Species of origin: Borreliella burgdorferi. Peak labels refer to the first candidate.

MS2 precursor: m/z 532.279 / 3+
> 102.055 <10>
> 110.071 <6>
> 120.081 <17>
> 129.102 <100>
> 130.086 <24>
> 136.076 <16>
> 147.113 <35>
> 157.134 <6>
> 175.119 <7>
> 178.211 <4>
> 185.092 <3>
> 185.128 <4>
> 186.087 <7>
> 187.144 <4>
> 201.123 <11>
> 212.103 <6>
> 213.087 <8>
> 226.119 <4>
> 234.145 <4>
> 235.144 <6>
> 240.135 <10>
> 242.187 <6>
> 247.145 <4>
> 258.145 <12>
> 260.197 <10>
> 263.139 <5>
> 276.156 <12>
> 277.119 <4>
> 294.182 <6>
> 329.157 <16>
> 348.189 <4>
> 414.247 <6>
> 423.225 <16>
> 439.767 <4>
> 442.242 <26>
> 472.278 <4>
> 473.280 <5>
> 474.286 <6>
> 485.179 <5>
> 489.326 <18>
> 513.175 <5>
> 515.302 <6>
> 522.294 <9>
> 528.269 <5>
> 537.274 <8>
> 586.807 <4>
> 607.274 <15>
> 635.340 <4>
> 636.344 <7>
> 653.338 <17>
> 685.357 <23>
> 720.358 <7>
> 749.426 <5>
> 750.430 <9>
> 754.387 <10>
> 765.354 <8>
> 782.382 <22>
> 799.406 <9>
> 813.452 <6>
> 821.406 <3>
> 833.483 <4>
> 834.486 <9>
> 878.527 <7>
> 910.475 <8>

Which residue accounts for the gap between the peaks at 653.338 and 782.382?
The spacing of 129.044 matches glutamate (E), whose residue mass is 129.043.

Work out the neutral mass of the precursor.
Take the m/z, subtract 1.00728, multiply what remains by 3, and you get 1593.815 Da.

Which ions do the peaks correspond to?
147.113: y1
276.156: y2
423.225: y3
522.294: y4
685.357: y5
813.452: y6
653.338: b5
782.382: b6
910.475: b7
537.274: b8^2
586.807: b9^2
129.102: y1-18
130.086: y1-17
258.145: y2-18
765.354: b6-17
528.269: b8-18^2
102.055: immonium E
120.081: immonium F
136.076: immonium Y

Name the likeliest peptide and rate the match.
(+42.01)-ERIPN(+0.98)EKYVFEK
ID confidence: 90%

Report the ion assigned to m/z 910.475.
The annotation at m/z 910.475 is b7, which stands for the first 7 residues (ERIPNEK), charge 1+.

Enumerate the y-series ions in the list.
y1, y2, y3, y4, y5 and y6.

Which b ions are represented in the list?
b5, b6, b7, b8 and b9.